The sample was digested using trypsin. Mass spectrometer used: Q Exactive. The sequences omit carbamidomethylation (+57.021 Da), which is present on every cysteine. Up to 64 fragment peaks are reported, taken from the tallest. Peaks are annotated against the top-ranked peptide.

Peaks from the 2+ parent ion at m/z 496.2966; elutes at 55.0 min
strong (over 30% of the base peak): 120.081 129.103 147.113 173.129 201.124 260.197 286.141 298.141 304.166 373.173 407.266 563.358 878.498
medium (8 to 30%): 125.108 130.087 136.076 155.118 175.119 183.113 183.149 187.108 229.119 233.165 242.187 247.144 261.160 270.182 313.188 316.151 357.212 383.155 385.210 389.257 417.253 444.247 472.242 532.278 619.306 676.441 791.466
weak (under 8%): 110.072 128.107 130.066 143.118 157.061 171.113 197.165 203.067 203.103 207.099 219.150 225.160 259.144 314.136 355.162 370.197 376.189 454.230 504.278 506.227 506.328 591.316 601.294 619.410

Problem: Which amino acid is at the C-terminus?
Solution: Lysine, K.

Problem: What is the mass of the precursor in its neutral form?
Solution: 990.579 Da, found by subtracting 1.00728 from the m/z and multiplying the difference by 2.

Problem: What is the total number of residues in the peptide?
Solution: 9 residues long.

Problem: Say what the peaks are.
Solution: 120.081 is imm(F); 129.103 is y1-H2O+; 130.087 is y1-NH3+; 143.118 is internal IG-CO; 147.113 is y1+; 171.113 is internal IG; 173.129 is a2+; 183.113 is b2-H2O+; 201.124 is b2+; 203.067 is internal SD; 219.150 is internal VF-CO; 229.119 is internal DI; 233.165 is internal FL-CO; 242.187 is y2-H2O+; 247.144 is internal VF; 260.197 is y2+; 261.160 is internal FL; 270.182 is internal IGV; 286.141 is internal DIG; 298.141 is b3-H2O+; 304.166 is internal GVF; 316.151 is b3+; 373.173 is internal SDIG; 385.210 is internal DIGV; 389.257 is y3-H2O+; 407.266 is y3+; 417.253 is internal IGVF; 563.358 is y5+; 676.441 is y6+; 791.466 is y7+; 878.498 is y8+

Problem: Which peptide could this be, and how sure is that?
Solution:
1) LSDIGVFLK (near certain)